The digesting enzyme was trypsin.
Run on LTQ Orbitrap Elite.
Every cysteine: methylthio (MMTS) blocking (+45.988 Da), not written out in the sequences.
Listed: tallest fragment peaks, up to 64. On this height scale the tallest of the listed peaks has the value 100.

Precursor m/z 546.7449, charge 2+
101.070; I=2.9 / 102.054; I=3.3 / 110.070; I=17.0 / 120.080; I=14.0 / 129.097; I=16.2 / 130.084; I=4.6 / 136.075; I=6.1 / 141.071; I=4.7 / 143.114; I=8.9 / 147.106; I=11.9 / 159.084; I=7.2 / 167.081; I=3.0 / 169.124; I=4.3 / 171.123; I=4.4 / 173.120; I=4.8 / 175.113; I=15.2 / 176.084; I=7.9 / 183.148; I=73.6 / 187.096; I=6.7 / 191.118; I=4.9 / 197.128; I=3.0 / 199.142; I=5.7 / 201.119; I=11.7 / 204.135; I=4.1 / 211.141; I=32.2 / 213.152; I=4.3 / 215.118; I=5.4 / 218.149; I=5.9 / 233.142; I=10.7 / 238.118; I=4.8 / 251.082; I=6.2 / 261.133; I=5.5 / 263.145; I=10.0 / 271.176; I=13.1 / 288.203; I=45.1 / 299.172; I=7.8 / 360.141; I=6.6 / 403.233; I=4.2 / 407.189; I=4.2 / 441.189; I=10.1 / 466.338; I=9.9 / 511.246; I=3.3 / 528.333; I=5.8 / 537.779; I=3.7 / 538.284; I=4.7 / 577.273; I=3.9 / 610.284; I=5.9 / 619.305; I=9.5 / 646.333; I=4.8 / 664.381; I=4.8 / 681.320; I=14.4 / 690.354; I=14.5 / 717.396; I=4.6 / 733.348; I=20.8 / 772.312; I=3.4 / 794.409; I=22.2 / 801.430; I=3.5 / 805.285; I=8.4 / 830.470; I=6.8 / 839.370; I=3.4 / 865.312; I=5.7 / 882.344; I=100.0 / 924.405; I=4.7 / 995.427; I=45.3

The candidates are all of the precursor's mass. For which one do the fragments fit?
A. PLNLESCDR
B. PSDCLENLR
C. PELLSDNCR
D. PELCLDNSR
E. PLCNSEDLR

E fits best.

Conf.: 99%
Annotated peaks:
ion	m/z
y(7)	882.344
a(2)	183.148
y(8)	995.427
y(2)	288.203
b(2)	211.141
y(6)	733.348
y(2)-NH3	271.176
y(5)	619.305
b(7)	805.285
b(3)	360.141
y(7)-NH3	865.312
y(3)	403.233
immonium E	102.054